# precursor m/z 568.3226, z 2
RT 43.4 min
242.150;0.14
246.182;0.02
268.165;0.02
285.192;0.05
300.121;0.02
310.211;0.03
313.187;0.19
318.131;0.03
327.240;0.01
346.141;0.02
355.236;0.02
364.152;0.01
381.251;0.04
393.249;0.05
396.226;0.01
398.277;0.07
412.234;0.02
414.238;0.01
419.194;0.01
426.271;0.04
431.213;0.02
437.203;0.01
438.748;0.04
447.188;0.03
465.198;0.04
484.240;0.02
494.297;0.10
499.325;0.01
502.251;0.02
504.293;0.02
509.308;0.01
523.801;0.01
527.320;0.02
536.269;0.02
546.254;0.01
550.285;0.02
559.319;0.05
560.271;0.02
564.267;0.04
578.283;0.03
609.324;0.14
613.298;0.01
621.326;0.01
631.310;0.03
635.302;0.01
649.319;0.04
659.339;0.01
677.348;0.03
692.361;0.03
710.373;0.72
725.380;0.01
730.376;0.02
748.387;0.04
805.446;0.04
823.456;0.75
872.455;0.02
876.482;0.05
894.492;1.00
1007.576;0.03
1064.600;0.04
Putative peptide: AGIALTDTFVK
Probability: 0.99
Mods: none
Monoisotopic mass: 1134.6285 Da
Share of listed intensity explained: 87%
Backbone bonds with an ion: 9 of 10
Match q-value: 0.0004
Source protein: NAD-dependent glyceraldehyde-3-phosphate dehydrogenase (gap, A0AB35CA05)
Location: 299-309
Observed mass: 1134.631 Da
Order not shown by the fragments: V10-K11
What each peak is:
b3 242.150
y2 246.182
a4 285.192
internal-TDT-H2O 300.121
b4 313.187
internal-TDT 318.131
internal-DTF-H2O 346.141
internal-GIAL 355.236
internal-DTF 364.152
y3 393.249
a5 398.277
y7++ 412.234
b5 426.271
internal-LTDT 431.213
y8-H2O++ 438.748
internal-TDTF 465.198
y4 494.297
a6 499.325
y9++ 504.293
b6-H2O 509.308
y10-H2O++ 523.801
b6 527.320
prec-H2O++ 559.319
y5 609.324
y6-H2O 692.361
y6 710.373
b8-H2O 725.380
y7-H2O 805.446
y7 823.456
b9-H2O 872.455
y8-H2O 876.482
y8 894.492
y9 1007.576
y10 1064.600

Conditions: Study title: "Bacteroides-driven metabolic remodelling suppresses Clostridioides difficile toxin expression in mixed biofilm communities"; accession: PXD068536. This one is from Phocaeicola dorei CL02T00C15. Conditions of this sample: strain: CL02T00C15; medium: SAB+ broth. Protein digestion was performed with trypsin. Run on timsTOF Pro.